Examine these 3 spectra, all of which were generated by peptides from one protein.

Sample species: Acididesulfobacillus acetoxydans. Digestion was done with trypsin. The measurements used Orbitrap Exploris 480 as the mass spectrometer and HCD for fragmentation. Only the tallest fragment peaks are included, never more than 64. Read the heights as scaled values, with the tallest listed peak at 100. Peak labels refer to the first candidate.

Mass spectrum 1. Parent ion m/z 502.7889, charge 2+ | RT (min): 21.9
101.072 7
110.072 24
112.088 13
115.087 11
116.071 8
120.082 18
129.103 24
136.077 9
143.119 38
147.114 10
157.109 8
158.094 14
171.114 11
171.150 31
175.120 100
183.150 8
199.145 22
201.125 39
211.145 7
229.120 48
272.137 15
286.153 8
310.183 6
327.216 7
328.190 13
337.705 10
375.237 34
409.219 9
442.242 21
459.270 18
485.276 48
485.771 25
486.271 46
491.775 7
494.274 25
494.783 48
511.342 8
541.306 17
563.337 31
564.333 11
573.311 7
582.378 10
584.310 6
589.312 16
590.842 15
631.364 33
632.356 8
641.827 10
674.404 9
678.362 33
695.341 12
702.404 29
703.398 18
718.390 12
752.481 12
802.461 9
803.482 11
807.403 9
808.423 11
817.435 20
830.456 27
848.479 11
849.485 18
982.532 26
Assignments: y(1) (175.120), y(4) (563.337), y(5) (678.362), b(2) (171.114), b(3) (327.216), b(4) (442.242), b(5) (589.312), b(6) (702.404), b(7) (830.456), y(1)-H2O (157.109), y(1)-NH3 (158.094), y(2)-NH3 (286.153), y(6)-NH3 (817.435), y(6)-NH3 2+ (409.219), a(2) (143.119), a(6) (674.404), a(7) (802.461), parent-NH3 2+ (494.274), immonium Q (101.072), immonium R-NH3 (112.088), immonium F (120.082)
First choice: GLRDFLQR - 99%
Further peaks fit a co-eluting peptide: VEVVVDDGIAHVKK/3 at m/z 503.29, with y(1) (147.114), b(2) (229.120), b(3) (328.190), y(4) (511.342), y(5) (582.378), y(7) (752.481), y(9) (982.532)

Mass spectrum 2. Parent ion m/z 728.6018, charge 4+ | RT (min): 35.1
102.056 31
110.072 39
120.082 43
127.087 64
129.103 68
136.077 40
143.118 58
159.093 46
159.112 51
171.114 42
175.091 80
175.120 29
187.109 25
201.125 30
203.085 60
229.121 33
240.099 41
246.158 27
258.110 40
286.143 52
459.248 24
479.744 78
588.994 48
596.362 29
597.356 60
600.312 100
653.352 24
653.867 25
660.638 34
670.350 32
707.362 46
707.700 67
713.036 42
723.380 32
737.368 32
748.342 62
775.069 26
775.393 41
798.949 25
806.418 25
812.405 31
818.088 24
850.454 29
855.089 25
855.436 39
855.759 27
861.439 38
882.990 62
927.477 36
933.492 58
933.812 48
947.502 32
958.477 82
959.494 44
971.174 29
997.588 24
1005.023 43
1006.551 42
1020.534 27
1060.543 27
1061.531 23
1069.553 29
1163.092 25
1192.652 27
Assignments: y(1) (175.120), y(2) (246.158), y(5) (600.312), y(6) (737.368), y(7) (850.454), y(9) (1006.551), y(10) (1192.652), y(11) 2+ (653.352), y(13) 2+ (798.949), y(15) 2+ (882.990), y(15) 3+ (588.994), y(16) 2+ (947.502), y(17) 2+ (1005.023), y(17) 3+ (670.350), y(18) 3+ (713.036), y(19) 3+ (775.069), y(20) 3+ (818.088), b(2) (203.085), y(18)-NH3 2+ (1060.543), a(2) (175.091), immonium E (102.056), immonium H (110.072), immonium Y (136.077), immonium W (159.093)
First choice: AMEQEWQDEPAYKIWGVLHPQEAR - 99%

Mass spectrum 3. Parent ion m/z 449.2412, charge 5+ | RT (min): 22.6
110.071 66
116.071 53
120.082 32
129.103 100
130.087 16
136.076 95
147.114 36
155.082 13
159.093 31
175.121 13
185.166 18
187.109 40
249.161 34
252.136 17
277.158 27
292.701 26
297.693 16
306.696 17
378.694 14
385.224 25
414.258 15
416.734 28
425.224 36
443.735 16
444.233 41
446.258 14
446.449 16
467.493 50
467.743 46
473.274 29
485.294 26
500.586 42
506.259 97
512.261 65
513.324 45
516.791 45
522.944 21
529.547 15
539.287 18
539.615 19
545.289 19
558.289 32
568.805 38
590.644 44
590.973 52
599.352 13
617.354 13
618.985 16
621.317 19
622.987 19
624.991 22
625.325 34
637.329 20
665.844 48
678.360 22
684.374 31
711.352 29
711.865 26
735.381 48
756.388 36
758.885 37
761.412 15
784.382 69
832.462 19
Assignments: y(1) (175.121), y(8) 2+ (443.735), y(9) 2+ (512.261), y(10) 2+ (568.805), y(11) 2+ (637.329), y(11) 3+ (425.224), y(12) 2+ (665.844), y(12) 3+ (444.233), y(13) 2+ (758.885), y(13) 3+ (506.259), y(14) 3+ (539.287), y(15) 3+ (558.289), y(16) 3+ (590.644), y(17) 3+ (622.987), b(2) (277.158), b(4) (473.274), a(2) (249.161), int PPG (252.136), immonium H (110.071), immonium Y (136.076), immonium W (159.093), y(16) 3+ M+1 (590.973)
First choice: LYVPPGVWGHLHQRPEGGSR - 99%

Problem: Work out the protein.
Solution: Hydantoinase/oxoprolinase (DEACI_2604, A0A8S0VXI1).

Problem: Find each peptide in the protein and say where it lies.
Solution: AMEQEWQDEPAYKIWGVLHPQEAR (393-416), GLRDFLQR (429-436), LYVPPGVWGHLHQRPEGGSR (544-563).

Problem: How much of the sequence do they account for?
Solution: They cover 52 of 567 residues (9%).